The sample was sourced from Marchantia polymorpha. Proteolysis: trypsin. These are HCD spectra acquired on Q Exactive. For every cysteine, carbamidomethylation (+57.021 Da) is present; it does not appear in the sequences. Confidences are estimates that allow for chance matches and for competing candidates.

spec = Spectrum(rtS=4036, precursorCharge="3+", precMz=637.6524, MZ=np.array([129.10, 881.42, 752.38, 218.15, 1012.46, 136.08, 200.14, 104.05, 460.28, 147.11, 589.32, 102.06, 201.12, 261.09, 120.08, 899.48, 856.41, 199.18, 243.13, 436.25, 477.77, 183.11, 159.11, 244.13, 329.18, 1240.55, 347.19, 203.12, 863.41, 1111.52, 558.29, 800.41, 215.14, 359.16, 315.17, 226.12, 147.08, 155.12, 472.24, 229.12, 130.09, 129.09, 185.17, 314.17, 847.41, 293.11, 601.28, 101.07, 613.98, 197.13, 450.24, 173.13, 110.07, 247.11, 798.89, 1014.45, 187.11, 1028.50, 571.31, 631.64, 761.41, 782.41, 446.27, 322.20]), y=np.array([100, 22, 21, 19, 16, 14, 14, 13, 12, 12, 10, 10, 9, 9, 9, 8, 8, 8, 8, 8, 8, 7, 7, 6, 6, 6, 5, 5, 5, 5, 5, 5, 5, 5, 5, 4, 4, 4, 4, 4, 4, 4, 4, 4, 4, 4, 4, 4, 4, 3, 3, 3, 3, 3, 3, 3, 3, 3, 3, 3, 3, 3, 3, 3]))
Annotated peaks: 147.11 (y1 +K), 218.15 (y2 +A), 347.19 (y3 +E), 460.28 (y4 +L), 589.32 (y5 +E), 752.38 (y6 +Y), 881.42 (y7 +E), 1012.46 (y8 +M), 1111.52 (y9 +V), 798.89 (y13^2), 856.41 (y14^2 +D), 613.98 (y15^3 +K), 200.14 (b2 +AK), 315.17 (b3 +D), 558.29 (b5 +DK), 800.41 (b7 +IE), 899.48 (b8 +V), 450.24 (b8^2), 847.41 (b14^2), 129.10 (y1-18), 130.09 (y1-17), 201.12 (y2-17), 329.18 (y3-18), 571.31 (y5-18), 863.41 (y7-18), 183.11 (b2-17), 782.41 (b7-18), 631.64 (p-18^3), 215.14 (internal IE-28), 229.12 (internal EV), 243.13 (internal IE), 244.13 (internal KD), 261.09 (internal ME), 293.11 (internal EY), 314.17 (internal LEA), 359.16 (internal KDD), 472.24 (internal DDKI), 102.06 (Imm-E), 104.05 (Imm-M), 136.08 (Imm-Y)
Peptide: AKDDKIEVMEYELEAK
Probability: 99%
Mods: none
Formula: C83H135N19O30S
Calculated mass: 1909.9343 Da
Explained intensity: 79%
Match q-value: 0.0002
Protein match: Kinesin motor domain-containing protein (AXG93_4413s1040, A0A176W369)
Position in protein: 412-427